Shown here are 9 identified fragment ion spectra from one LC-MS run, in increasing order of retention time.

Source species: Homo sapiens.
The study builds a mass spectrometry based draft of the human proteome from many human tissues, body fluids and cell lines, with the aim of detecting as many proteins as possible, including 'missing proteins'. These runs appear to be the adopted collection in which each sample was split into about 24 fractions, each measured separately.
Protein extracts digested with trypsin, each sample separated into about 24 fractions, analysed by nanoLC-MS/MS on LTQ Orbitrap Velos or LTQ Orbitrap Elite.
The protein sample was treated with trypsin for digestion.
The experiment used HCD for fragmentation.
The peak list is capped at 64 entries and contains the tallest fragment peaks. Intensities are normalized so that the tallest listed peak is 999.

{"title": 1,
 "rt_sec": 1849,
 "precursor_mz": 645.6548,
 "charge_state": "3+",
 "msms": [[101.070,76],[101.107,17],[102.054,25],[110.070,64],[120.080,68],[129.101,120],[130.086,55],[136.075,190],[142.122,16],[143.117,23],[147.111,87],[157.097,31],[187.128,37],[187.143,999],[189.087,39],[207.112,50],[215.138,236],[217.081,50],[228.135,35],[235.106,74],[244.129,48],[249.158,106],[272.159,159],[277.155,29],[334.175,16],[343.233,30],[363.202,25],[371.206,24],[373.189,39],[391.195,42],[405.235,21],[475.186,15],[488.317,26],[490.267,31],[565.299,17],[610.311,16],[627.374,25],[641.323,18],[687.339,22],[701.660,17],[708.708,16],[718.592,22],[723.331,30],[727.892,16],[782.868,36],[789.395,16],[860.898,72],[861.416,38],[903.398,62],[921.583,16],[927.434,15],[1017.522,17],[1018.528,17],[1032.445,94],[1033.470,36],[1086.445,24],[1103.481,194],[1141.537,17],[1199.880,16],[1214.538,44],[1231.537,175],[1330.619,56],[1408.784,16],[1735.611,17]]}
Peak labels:
  101.070 immonium Q
  101.107 immonium K
  102.054 immonium E
  110.070 immonium H
  120.080 immonium F
  129.101 y1-H2O
  130.086 y1-NH3
  147.111 y1
  157.097 GV internal
  187.143 a2
  189.087 ES-CO internal
  207.112 SF-CO internal
  215.138 b2
  217.081 ES internal
  228.135 VQ internal
  235.106 SF internal
  244.129 GVS internal
  272.159 b3
  334.175 VSF internal
  371.206 y3
  391.195 GVSF internal
  782.868 b14^2
  860.898 y15^2
  903.398 y7
  1032.445 y8
  1086.445 y9-NH3
  1103.481 y9
  1231.537 y10
  1330.619 y11
Interpretation: TLGVSFVQAESEC(cam)RHSK, 99%
Theoretical neutral mass: 1933.9316 Da
Precursor error: +5.7 ppm
From protein: Coiled-coil domain-containing protein 22 (CCDC22, O60826)

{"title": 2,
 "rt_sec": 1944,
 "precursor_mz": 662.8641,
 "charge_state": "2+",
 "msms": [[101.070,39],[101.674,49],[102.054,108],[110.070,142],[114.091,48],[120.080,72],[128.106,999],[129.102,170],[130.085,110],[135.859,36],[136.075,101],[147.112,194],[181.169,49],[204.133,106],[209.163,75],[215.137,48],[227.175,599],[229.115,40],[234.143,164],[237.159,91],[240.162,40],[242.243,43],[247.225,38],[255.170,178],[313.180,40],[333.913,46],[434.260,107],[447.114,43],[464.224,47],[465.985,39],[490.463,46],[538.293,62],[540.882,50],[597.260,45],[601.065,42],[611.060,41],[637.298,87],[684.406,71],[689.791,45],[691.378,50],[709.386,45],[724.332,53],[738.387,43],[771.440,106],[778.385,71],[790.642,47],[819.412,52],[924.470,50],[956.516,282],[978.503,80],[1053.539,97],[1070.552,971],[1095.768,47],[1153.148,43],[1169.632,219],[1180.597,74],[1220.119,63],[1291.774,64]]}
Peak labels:
  101.070 immonium Q
  110.070 immonium H
  128.106 a1
  129.102 y1-H2O
  130.085 y1-NH3
  147.112 y1
  227.175 a2
  234.143 y2
  237.159 b2-H2O
  255.170 b2
  434.260 y4
  684.406 y6
  771.440 y7
  778.385 b7
  956.516 y9
  978.503 b9
  1053.539 y10-NH3
  1070.552 y10
  1169.632 y11
Interpretation: (ac)-LVNGQSHISLSK, 99%
Theoretical neutral mass: 1323.7147 Da
Precursor error: -0.8 ppm

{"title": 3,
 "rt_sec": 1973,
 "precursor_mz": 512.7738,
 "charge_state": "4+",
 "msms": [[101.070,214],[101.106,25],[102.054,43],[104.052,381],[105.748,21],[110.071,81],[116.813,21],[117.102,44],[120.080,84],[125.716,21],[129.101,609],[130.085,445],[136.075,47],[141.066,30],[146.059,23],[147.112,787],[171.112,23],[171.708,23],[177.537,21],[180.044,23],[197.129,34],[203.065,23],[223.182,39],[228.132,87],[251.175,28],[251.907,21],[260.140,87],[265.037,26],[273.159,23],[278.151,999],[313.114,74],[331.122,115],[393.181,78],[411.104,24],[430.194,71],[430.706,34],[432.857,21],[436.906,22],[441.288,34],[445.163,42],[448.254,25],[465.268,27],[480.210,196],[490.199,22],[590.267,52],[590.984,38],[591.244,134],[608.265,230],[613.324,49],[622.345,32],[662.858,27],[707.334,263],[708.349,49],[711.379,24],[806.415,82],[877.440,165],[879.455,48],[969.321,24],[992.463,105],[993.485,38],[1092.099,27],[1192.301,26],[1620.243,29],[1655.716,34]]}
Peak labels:
  101.070 immonium Q
  101.106 immonium K
  104.052 immonium M
  120.080 immonium F
  129.101 y1-H2O
  130.085 y1-NH3
  147.112 y1
  171.112 IG internal
  203.065 SD internal
  228.132 VQ internal
  260.140 y2-H2O
  278.151 y2
  313.114 QSD-H2O internal
  331.122 QSD internal
  393.181 y3
  430.194 VQSD internal
  430.706 y8-NH3^2
  480.210 y4
  590.984 b15^3
  591.244 y5-NH3
  608.265 y5
  613.324 b10-NH3^2
  662.858 b11-NH3^2
  707.334 y6
  806.415 y7
  877.440 y8
  992.463 y9
Interpretation: (ac)-RLIGRRFDDAVVQSDMK, 99%
Theoretical neutral mass: 2047.0633 Da
Precursor error: +1.4 ppm
From protein: Heat shock cognate 71 kDa protein (HSPA8, P11142)

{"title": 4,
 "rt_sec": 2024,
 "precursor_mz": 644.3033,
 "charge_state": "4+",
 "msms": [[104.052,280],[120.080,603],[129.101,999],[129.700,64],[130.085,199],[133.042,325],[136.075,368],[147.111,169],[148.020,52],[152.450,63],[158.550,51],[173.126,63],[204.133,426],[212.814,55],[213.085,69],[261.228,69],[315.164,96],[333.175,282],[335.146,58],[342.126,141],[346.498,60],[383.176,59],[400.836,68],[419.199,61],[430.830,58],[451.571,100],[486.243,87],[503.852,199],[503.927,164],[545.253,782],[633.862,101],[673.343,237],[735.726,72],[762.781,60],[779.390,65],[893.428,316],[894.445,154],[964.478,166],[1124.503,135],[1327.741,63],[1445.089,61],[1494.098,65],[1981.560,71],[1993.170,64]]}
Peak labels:
  104.052 immonium M
  120.080 immonium F
  129.101 y1-H2O
  130.085 y1-NH3
  133.042 immonium C(cam)
  136.075 immonium Y
  147.111 y1
  204.133 y2
  213.085 PD internal
  315.164 y3-H2O
  333.175 y3
  342.126 PDE internal
  545.253 y5
  673.343 y6
  893.428 y8
  964.478 y9
  1124.503 y10
Interpretation: DSTRIRITDNMFC(cam)AGYKPDEGK, 90%
Theoretical neutral mass: 2573.2003 Da
Precursor error: -6.3 ppm
From protein: Prothrombin (F2, P00734)

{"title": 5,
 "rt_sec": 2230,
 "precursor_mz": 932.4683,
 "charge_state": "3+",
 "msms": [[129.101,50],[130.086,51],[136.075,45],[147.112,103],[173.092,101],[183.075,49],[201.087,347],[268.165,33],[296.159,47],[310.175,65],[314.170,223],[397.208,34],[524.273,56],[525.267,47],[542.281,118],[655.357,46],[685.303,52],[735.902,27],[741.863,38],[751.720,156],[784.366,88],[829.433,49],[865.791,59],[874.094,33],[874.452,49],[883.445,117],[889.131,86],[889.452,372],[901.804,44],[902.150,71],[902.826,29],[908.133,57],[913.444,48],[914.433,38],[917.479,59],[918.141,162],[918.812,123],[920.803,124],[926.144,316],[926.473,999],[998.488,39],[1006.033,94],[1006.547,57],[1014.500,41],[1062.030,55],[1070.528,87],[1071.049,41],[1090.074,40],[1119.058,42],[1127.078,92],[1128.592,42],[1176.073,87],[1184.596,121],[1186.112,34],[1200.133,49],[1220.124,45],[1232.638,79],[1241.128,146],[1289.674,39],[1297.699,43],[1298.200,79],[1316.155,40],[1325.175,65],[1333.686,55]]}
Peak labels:
  129.101 y1-H2O
  130.086 y1-NH3
  136.075 immonium Y
  147.112 y1
  173.092 a2
  183.075 b2-H2O
  201.087 b2
  296.159 b3-H2O
  310.175 y2
  314.170 b3
  397.208 y3
  524.273 b5-H2O
  525.267 y4
  542.281 b5
  655.357 b6
  685.303 y5
  784.366 y6
  889.131 y22^3
  926.144 precursor-H2O^3
  926.473 precursor-NH3^3
  1006.033 b17^2
  1062.030 y17-NH3^2
  1070.528 y17^2
  1127.078 y18^2
  1176.073 y19-NH3^2
  1184.596 y19^2
  1232.638 y20-NH3^2
  1241.128 y20^2
  1316.155 b22-NH3^2
Interpretation: EAILDIITSRSNRQRQEVC(cam)QSYK via the M+1 peak, 90%
Theoretical neutral mass: 2793.4192 Da
From protein: Annexin A6 (ANXA6, P08133)

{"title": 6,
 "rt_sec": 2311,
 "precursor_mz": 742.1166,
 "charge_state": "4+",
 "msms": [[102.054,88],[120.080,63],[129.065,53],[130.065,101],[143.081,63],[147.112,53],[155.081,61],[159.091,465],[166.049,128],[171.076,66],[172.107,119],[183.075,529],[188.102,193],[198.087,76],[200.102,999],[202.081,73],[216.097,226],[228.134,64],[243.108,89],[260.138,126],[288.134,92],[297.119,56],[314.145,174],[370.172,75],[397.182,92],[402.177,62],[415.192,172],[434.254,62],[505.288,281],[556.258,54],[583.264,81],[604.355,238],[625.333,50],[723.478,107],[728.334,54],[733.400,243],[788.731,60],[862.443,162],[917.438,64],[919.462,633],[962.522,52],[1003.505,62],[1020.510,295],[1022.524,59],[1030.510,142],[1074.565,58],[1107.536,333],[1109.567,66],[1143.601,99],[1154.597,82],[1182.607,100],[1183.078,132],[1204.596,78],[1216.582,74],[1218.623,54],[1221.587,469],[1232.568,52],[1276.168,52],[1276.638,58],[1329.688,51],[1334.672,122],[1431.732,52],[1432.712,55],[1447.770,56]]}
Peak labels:
  102.054 immonium E
  147.112 y1
  159.091 immonium W
  172.107 a2
  183.075 b2-NH3
  188.102 NT-CO internal
  198.087 NT-H2O internal
  200.102 b2
  202.081 NS internal
  216.097 NT internal
  228.134 IN internal
  243.108 QN internal
  260.138 TW-CO internal
  288.134 TW internal
  297.119 b3-NH3
  314.145 b3
  397.182 b4-H2O
  402.177 NTW internal
  415.192 b4
  434.254 y3
  505.288 y4
  583.264 b5-H2O
  604.355 y5
  733.400 y6
  862.443 y7
  919.462 y8
  1020.510 y9
  1074.565 y20^2
  1107.536 y10
  1183.078 y22^2
  1221.587 y11
  1334.672 y12
  1447.770 y13
Interpretation: AQNTWGC(cam)GN(deam)SLRTALINSTGEEVAMRK, 85%; AQNTWGC(cam)GNSLRTALINSTGEEVAMRK via the M+1 peak, 10%
Deamidation and a 13C precursor both add about 1 Da.
Theoretical neutral mass: 2964.4182 Da
Precursor error: +6.4 ppm
From protein: Prelamin-A/C (LMNA, P02545)

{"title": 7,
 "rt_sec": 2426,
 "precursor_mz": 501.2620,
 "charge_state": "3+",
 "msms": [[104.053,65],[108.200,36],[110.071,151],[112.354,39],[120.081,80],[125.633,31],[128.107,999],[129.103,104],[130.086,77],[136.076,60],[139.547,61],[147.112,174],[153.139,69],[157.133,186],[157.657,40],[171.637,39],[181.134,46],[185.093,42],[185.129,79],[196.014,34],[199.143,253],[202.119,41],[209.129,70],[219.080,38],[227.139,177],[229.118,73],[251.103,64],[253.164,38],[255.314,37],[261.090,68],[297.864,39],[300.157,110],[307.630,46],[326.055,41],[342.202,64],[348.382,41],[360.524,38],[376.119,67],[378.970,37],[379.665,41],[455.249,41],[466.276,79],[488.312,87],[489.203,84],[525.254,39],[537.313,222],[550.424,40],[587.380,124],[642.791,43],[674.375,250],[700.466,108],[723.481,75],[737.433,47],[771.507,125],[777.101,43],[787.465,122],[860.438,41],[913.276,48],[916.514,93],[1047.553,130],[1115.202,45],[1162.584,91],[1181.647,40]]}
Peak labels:
  104.053 immonium M
  110.071 immonium H
  128.107 a1
  129.103 y1-H2O
  130.086 y1-NH3
  136.076 immonium Y
  147.112 y1
  157.133 AL-CO internal
  185.129 AL internal
  199.143 a2
  209.129 b2-H2O
  227.139 b2
  229.118 LD internal
  261.090 ME internal
  300.157 ALD internal
  376.119 DME internal
  455.249 b4
  466.276 y3
  489.203 LDME internal
  537.313 y4
  674.375 y5
  787.465 y6
  916.514 y7
  1047.553 y8
  1162.584 y9
Interpretation: (ac)-LALDMEIHAYRK, 99%
Theoretical neutral mass: 1500.7759 Da
Precursor error: -7.8 ppm
From protein: Prelamin-A/C (LMNA, P02545)

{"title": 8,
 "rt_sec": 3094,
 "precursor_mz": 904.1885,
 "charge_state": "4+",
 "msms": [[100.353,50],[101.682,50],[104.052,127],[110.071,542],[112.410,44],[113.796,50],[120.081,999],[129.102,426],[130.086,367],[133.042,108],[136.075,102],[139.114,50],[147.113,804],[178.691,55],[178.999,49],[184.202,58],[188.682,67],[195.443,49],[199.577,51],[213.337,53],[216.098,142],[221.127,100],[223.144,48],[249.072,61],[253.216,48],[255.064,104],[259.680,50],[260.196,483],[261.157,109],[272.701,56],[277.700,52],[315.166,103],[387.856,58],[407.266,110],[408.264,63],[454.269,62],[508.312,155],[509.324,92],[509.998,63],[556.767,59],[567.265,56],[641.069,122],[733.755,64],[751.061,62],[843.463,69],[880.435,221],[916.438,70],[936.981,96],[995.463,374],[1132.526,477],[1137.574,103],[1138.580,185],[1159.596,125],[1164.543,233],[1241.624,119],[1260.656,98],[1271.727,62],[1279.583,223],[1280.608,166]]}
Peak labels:
  104.052 immonium M
  110.071 immonium H
  120.081 immonium F
  129.102 y1-H2O
  130.086 y1-NH3
  133.042 immonium C(cam)
  147.113 y1
  255.064 b2-H2O
  260.196 y2
  261.157 FL internal
  407.266 y3
  508.312 y4
  880.435 y7
  995.463 y8
  1132.526 y9
  1279.583 y10
Interpretation: (ac)-DDNPNLPRLVRPEVDVMC(cam)TAFHDNEETFLK, 90%
Theoretical neutral mass: 3612.6977 Da
Precursor error: +7.5 ppm
From protein: Albumin (ALB, P02768)

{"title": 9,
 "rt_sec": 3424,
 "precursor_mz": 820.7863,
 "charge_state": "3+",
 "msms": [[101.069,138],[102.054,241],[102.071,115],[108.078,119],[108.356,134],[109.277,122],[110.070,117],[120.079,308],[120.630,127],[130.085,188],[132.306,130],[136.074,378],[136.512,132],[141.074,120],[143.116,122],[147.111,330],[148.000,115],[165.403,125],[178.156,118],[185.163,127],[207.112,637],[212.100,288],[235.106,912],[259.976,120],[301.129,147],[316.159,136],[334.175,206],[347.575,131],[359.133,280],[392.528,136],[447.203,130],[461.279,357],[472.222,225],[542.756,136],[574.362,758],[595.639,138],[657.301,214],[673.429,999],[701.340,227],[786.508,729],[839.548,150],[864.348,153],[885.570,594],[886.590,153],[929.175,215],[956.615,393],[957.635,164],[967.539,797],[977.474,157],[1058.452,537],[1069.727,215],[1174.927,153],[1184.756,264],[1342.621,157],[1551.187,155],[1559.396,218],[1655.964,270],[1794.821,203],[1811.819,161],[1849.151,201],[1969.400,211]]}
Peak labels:
  101.069 immonium Q
  120.079 immonium F
  130.085 y1-NH3
  147.111 y1
  207.112 a2
  212.100 PN internal
  235.106 b2
  316.159 b3-H2O
  334.175 b3
  359.133 PNM(ox) internal
  461.279 y4
  472.222 PNM(ox)I internal
  574.362 y5
  673.429 y6
  786.508 y7
  885.570 y8
  956.615 y9
  1655.964 y17
Interpretation: SFVPNM(ox)IGGASQADLAVLVISARK, 90%
Theoretical neutral mass: 2459.3206 Da
Precursor error: +6.7 ppm